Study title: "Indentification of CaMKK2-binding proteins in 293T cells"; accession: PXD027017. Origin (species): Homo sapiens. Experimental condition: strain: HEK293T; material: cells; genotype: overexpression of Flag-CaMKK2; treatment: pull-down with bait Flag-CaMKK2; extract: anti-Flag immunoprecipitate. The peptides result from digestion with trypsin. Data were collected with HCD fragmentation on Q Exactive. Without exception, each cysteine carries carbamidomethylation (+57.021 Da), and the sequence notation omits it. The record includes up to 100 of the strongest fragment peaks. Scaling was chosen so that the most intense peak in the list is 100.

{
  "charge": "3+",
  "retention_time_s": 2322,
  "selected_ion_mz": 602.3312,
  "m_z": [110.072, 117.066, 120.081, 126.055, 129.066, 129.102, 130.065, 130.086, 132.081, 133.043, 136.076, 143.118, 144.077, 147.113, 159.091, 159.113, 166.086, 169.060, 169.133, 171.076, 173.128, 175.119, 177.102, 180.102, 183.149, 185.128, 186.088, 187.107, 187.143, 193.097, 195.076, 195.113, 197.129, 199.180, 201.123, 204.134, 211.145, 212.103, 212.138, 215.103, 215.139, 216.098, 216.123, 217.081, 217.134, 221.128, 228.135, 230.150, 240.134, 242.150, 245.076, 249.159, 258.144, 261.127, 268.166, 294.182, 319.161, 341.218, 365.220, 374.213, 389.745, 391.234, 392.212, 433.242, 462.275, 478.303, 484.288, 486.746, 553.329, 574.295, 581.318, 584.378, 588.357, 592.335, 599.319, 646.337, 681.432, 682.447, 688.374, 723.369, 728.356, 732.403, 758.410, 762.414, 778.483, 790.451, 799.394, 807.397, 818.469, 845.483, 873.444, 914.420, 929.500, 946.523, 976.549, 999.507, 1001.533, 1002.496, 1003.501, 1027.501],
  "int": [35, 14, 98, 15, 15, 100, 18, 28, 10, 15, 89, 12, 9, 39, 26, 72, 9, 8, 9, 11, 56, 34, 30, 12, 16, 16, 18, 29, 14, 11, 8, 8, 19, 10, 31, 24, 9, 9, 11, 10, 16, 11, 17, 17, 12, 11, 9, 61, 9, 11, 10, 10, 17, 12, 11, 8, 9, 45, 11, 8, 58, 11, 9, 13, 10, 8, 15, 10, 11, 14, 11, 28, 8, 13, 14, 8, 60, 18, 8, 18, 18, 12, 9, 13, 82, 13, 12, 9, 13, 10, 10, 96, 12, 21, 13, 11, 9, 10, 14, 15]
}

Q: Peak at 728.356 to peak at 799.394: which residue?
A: Gap 71.038: alanine (A), residue mass 71.037.

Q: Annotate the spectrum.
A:
147.113  y1 +K
204.134  y2 +G
159.113  y3^2 +I
584.378  y6 +PVA
681.432  y7 +P
341.218  y7^2
778.483  y8 +P
389.745  y8^2
484.288  b5
599.319  b6 +D
728.356  b7 +E
799.394  b8 +A
914.420  b9 +D
1027.501  b10 +I
129.102  y1-H2O
130.086  y1-NH3
187.107  y2-NH3
177.102  b4-H2O^2
999.507  a10
242.150  internal AIG
268.166  internal PVA
294.182  internal PPV
365.220  internal PPVA
391.234  internal PPPV
462.275  internal PPPVA
478.303  internal PPVAI

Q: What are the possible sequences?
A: KGNAIDEADIPPPVAIGK
Probability: 99%
Close rivals: none close

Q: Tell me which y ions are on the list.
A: y1, y2, y3, y6, y7 and y8.

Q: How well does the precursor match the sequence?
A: Calculated m/z: 602.3316; error: -0.7 ppm.

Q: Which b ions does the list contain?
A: b5, b6, b7, b8, b9 and b10.